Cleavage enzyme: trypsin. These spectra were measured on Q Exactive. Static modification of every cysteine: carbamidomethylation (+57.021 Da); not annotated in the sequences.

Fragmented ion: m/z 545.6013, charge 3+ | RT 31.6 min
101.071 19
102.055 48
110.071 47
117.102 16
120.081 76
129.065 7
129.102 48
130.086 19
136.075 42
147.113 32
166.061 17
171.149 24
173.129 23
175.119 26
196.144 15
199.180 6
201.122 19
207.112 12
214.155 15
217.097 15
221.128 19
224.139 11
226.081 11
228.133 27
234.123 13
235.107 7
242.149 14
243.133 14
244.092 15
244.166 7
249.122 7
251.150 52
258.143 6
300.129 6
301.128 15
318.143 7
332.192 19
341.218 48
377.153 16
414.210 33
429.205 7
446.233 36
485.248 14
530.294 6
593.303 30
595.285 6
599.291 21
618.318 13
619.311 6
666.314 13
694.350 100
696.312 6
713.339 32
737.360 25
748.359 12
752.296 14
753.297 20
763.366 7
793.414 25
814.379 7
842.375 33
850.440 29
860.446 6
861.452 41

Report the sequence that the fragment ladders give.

The precursor at m/z 545.6013 with charge 3+ has a neutral mass of 1633.782 Da.

We read the y series from the C-terminus, starting from water plus a proton (19.018):
y1 147.113: +128.095 = K
y3 332.192: +185.079 = a gap that may be A + N, or G + Q (this step gives no order)
y4 446.233: +114.041 = N
y5 593.303: +147.070 = F
y6 694.350: +101.047 = T
y7 793.414: +99.064 = V
From the end of the y ladder to the whole peptide (MH+): 841.38 = unidentified residues

b series, reading in from the N-terminus, initial value a proton (1.007):
b2 251.150: +250.143 = a gap that may be H + L/I (this step gives no order)
b3 414.210: +163.060 = Y
b4 485.248: +71.038 = A
b5 599.291: +114.043 = N
b6 713.339: +114.048 = N
b7 842.375: +129.036 = E

Reading, N- to C-terminus: [250.143]YANNEVTFN[185.079]K (unresolved stretches are given as masses).

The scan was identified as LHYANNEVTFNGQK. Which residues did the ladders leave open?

LH weighs 250.143, for the gap of 250.143.
GQ weighs 185.080, for the gap of 185.079.
The whole peptide comes to 1633.785 Da, against 1633.782 measured.

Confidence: near certain
Labelled peaks: y1 = 147.113 | y3 = 332.192 | y4 = 446.233 | y5 = 593.303 | y6 = 694.350 | y7 = 793.414 | b2 = 251.150 | b3 = 414.210 | b4 = 485.248 | b4(2+) = 243.133 | b5 = 599.291 | b6 = 713.339 | b7 = 842.375 | b10(2+) = 595.285 | y1-H2O = 129.102 | y1-NH3 = 130.086 | y2-NH3 = 258.143 | y4-NH3 = 429.205 | b4-H2O(2+) = 234.123 | b6-NH3 = 696.312 | a7 = 814.379 | internal VT-CO = 173.129 | internal VT = 201.122 | internal YA-CO = 207.112 | internal TF-CO = 221.128 | internal NE-H2O = 226.081 | internal YA = 235.107 | internal NE = 244.092 | internal TF = 249.122 | internal ANN = 300.129 | internal HY = 301.128 | immonium Q = 101.071 | immonium E = 102.055 | immonium H = 110.071 | immonium F = 120.081 | immonium Y = 136.075